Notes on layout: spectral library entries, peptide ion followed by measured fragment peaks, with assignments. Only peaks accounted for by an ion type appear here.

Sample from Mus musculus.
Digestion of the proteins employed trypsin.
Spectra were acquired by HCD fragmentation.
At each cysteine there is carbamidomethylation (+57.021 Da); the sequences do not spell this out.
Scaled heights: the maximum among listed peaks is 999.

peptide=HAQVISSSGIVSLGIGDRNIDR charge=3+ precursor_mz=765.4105
110.072 765 immonium H
175.119 470 y_1
181.108 399 a_2
200.103 116 internal AQ
209.103 999 b_2
228.134 61 internal QV
299.172 83 internal AQV
319.152 384 b_3-H2O
320.136 41 b_3-NH3
337.163 213 b_3
337.191 140 y_5++
408.235 79 a_4
436.230 303 b_4
517.273 55 y_4
521.320 33 a_5
549.314 92 b_5
657.859 39 y_12++
673.371 57 y_5
742.911 61 y_14++
759.409 157 p-H2O+++
786.429 62 y_15++
829.945 137 y_16++
873.460 452 y_17++
930.003 573 y_18++
979.537 482 y_19++
998.502 77 y_9-NH3
1034.560 109 y_20-H2O++
1035.056 230 y_20-NH3++
1043.566 679 y_20++
1061.566 49 b_11-H2O
1070.580 34 y_21-NH3++
1079.084 352 y_21++
1198.624 37 y_11-NH3
ID confidence: 0.99

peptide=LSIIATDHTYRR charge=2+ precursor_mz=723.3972
110.072 69 immonium H
112.087 118 immonium R-NH3
157.108 90 y_1-H2O
173.129 123 a_2
175.119 890 y_1
185.129 80 internal IA
199.181 86 internal II-CO
201.123 319 b_2
227.175 68 internal II
296.197 806 b_3-H2O
314.208 352 b_3
385.245 131 internal SIIA
399.297 108 a_4
424.211 82 y_6++
427.291 123 b_4
474.737 79 y_7++
501.741 111 y_8-NH3++
510.256 120 y_8++
558.281 286 internal HTYR
566.796 153 y_9++
623.341 93 y_10++
658.345 91 y_11-NH3++
666.854 158 y_11++
714.890 999 p-NH3++
732.390 698 y_5
830.390 95 y_6-NH3
931.439 167 y_7-NH3
948.461 72 y_7
1002.477 280 y_8-NH3
1019.500 119 y_8
1115.560 127 b_10
1271.677 142 b_11
ID confidence: 0.99

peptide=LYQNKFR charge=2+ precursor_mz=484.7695
101.071 136 immonium Q
112.087 20 immonium R-NH3
120.081 76 immonium F
136.076 999 immonium Y
158.093 25 y_1-NH3
175.119 211 y_1
243.109 25 internal QN
243.145 25 internal NK
249.160 746 a_2
277.155 104 b_2
292.129 87 internal YQ
305.161 13 y_2-NH3
322.187 132 y_2
338.181 209 y_5-NH3++
346.695 57 y_5++
390.213 13 internal NKF
405.216 23 b_3
419.714 41 y_6-NH3++
428.227 448 y_6++
433.255 18 y_3-NH3
450.283 121 y_3
476.255 37 p-NH3++
501.246 16 b_4-H2O
518.272 15 internal QNKF
547.299 84 y_4-NH3
564.326 489 y_4
675.358 234 y_5-NH3
692.384 909 y_5
838.420 65 y_6-NH3
855.448 335 y_6
ID confidence: 0.99